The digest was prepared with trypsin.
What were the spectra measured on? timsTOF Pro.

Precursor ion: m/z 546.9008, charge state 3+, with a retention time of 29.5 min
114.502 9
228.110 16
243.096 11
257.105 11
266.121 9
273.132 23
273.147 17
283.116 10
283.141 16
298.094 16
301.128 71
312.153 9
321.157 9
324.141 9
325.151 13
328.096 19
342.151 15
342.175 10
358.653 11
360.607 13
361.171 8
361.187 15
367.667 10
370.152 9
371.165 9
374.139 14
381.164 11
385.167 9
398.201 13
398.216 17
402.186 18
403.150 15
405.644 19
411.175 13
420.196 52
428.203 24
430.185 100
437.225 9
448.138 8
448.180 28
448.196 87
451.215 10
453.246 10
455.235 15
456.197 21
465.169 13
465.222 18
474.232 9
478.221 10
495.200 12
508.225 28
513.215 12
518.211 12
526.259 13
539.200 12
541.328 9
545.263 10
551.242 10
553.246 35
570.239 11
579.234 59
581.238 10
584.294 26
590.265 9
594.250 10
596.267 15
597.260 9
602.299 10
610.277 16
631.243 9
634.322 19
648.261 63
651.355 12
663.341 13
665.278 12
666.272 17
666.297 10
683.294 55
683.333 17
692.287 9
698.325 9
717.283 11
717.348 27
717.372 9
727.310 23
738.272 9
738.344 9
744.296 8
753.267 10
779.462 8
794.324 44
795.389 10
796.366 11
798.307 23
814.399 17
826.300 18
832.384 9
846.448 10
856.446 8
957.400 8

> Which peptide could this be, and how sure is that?
HYFMSC[Carbamidomethyl]PNFGHGGK, confident

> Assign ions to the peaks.
273.13: a2, 283.12: b2-H2O, 301.13: b2, 398.22: y4, 420.20: a3, 430.19: b3-H2O, 448.20: b3, 455.24: y5, 456.20: internal-NFGH, 551.24: a4, 579.23: b4, 596.27: y11++, 602.30: y6, 648.26: b5-H2O, 666.27: b5, 738.27: b13-NH3++, 796.37: y8-NH3, 798.31: a6, 826.30: b6

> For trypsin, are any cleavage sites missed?
None present.

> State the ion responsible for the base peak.
It is b3-H2O at m/z 430.185: the first 3 residues (HYF), charge 1+ after loss of water.

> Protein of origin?
Hemopexin (hpxb, A0A1S3MVQ2, Salmo salar), residues 235 to 248.